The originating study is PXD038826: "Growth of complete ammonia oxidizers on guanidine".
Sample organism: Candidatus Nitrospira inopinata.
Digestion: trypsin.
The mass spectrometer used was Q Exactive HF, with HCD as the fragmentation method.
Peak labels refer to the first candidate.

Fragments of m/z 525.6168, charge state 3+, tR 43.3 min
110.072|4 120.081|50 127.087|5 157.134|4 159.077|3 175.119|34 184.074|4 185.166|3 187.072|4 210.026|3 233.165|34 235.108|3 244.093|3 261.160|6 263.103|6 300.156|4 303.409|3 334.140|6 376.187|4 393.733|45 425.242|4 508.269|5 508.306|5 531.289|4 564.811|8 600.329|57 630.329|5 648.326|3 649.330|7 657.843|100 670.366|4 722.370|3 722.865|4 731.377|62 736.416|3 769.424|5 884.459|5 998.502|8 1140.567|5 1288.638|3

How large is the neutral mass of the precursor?
By the relation M = (m/z − 1.00728) × 3, M is 1573.829 Da.

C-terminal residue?
R = arginine.

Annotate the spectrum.
175.12 y1 +R; 531.29 y4 +NLE; 393.73 y6++ +VR; 508.27 y8++ +ND; 564.81 y9++ +L; 600.33 y10++ +A; 657.84 y11++ +D; 731.38 y12++ +F; 261.16 b2 +IF; 376.19 b3 +D; 670.37 y5-NH3; 884.46 y7-NH3; 998.50 y8-NH3; 649.33 y11-NH3++; 722.37 y12-H2O++; 722.87 y12-NH3++; 233.17 a2; 159.08 int. DA-CO; 187.07 int. DA; 235.11 int. FD-CO; 263.10 int. FD; 300.16 int. DAL; 334.14 int. FDA; 120.08 F immonium

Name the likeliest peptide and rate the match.
IFDALNDVRNLER
Posterior probability: 99%
Could also be: none